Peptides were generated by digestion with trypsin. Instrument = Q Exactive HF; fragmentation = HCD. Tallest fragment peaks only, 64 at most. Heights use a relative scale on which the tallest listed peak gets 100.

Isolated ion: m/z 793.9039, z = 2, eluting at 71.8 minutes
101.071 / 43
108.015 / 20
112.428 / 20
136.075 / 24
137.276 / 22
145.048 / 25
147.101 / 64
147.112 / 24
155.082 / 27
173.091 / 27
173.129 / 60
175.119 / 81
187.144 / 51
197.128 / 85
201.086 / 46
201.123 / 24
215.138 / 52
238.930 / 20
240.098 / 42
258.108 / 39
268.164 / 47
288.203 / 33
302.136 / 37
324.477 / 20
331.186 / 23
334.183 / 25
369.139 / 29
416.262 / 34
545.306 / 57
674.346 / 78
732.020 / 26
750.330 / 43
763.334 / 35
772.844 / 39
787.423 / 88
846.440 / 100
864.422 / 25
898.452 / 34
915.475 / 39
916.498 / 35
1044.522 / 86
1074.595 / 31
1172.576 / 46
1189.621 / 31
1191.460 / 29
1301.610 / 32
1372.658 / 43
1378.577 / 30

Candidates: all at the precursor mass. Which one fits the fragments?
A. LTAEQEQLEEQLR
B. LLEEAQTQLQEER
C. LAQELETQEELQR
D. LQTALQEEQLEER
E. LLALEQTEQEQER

A - LTAEQEQLEEQLR. How many b and y ions does each candidate match? 12 for A, 2 for B, 4 for C, 2 for D and 1 for E.

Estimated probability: 0.99
Assigned peaks: [(175.12, "y1 +R"), (288.20, "y2 +L"), (416.26, "y3 +Q"), (545.31, "y4 +E"), (674.35, "y5 +E"), (787.42, "y6 +L"), (915.48, "y7 +Q"), (1044.52, "y8 +E"), (1172.58, "y9 +Q"), (1301.61, "y10 +E"), (1372.66, "y11 +A"), (215.14, "b2 +LT"), (898.45, "y7-NH3"), (197.13, "b2-H2O"), (268.16, "b3-H2O"), (187.14, "a2"), (155.08, "internal-TA-H2O"), (173.09, "internal-TA"), (201.09, "internal-AE"), (240.10, "internal-EQ-H2O"), (258.11, "internal-EQ"), (101.07, "immonium Q")]